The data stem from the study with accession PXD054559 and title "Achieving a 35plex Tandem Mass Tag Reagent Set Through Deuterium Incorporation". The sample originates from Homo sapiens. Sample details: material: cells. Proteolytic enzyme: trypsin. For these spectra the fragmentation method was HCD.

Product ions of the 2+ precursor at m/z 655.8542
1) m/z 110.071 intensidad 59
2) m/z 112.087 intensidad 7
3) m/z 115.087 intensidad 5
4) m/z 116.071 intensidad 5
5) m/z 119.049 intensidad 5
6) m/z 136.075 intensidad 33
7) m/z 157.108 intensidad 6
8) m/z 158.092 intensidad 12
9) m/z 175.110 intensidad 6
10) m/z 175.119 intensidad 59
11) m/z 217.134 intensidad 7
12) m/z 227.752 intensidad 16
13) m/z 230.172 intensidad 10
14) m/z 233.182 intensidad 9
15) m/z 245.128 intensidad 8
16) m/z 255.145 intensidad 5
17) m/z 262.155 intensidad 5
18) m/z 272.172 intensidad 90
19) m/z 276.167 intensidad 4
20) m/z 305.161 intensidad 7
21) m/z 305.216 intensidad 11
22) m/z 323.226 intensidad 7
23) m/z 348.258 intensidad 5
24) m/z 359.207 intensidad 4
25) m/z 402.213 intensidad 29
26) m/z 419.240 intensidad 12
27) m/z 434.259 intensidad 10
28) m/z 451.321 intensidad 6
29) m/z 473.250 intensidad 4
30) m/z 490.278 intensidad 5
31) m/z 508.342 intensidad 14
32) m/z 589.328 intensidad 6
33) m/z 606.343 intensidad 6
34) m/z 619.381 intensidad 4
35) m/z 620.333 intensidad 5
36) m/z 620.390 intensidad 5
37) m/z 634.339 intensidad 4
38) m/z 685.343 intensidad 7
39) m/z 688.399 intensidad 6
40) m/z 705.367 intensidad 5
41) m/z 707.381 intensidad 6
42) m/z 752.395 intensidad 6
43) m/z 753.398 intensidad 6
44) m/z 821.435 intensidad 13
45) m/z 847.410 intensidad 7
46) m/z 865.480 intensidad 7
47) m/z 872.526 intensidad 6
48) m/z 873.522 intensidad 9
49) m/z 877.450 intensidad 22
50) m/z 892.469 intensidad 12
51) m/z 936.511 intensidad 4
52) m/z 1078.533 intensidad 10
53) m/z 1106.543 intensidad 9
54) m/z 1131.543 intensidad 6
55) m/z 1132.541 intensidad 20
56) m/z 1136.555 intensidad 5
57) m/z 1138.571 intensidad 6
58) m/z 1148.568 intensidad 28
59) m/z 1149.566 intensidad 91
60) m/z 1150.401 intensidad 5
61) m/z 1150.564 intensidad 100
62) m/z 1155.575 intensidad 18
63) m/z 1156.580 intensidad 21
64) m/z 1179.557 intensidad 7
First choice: [TMTpro]-EATTNAPFR
Assignment confidence: firm, 99%
Elemental formula: C51[13C]7H92N14[15N]2O18 | Matched intensity: 24% | Protein: Leukocyte elastase inhibitor (SERPINB1, P30740) | Residues: 178-186 | Organism: Homo sapiens | Precursor neutral mass: 1309.694 Da | Residues whose order the peaks leave open: A2-T3, P7-F8
Peak identities: 175.119 y1; 419.240 y3; 490.278 y4; 705.367 y6; 877.450 y8; 434.259 b1; 606.343 b3; 707.381 b4; 821.435 b5; 892.469 b6; 157.108 y1-H2O; 158.092 y1-NH3; 305.161 y2-NH3; 402.213 y3-NH3; 473.250 y4-NH3; 112.087 immonium R-NH3; 305.216 intact tag